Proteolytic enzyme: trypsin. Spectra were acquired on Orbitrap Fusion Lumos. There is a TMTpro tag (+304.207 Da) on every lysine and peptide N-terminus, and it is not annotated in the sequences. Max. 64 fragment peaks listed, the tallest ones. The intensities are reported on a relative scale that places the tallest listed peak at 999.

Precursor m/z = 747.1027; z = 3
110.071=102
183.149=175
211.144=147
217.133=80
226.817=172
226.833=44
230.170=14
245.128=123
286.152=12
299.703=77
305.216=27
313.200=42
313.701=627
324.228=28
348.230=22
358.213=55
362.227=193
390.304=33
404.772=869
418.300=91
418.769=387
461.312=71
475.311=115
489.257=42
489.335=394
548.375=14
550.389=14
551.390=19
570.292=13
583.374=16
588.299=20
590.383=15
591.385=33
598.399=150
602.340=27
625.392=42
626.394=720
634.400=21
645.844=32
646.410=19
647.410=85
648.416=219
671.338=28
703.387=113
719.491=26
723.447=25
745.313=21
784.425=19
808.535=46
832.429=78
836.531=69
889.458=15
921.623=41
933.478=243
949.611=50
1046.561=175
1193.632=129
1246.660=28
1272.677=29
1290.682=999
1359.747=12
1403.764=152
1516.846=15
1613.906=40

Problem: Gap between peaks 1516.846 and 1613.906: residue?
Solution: Subtraction gives 97.060, which matches the residue mass of proline (P) (97.053).

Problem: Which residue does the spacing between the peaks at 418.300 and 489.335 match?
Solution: The gap is 71.035, which matches alanine (A), residue mass 71.037.

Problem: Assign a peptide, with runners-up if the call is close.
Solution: LAHPIIPFITETIWQR, 0.99

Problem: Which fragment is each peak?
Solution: y3 = 489.26; y4 = 602.34; y5 = 703.39; y6 = 832.43; y7 = 933.48; y8 = 1046.56; y9 = 1193.63; y10 = 1290.68; y10^2+ = 645.84; y11 = 1403.76; y12 = 1516.85; y13 = 1613.91; b1 = 418.30; b2 = 489.34; b3 = 626.39; b3^2+ = 313.70; b4 = 723.45; b4^2+ = 362.23; b5 = 836.53; b5^2+ = 418.77; b6 = 949.61; b6^2+ = 475.31; y2-NH3 = 286.15; y10-H2O = 1272.68; a1 = 390.30; a3 = 598.40; a5 = 808.54; a6 = 921.62; int. PI-CO = 183.15; int. PI = 211.14; int. PF-CO = 217.13; int. PF = 245.13; int. PII = 324.23; int. IPF = 358.21; int. PFITE = 588.30; H immonium = 110.07; whole tag = 305.22

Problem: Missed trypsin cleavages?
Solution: No, none.

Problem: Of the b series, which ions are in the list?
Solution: b1, b2, b3, b4, b5 and b6.

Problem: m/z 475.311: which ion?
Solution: m/z 475.311 is b6^2+: the first 6 residues (LAHPII), charge 2+.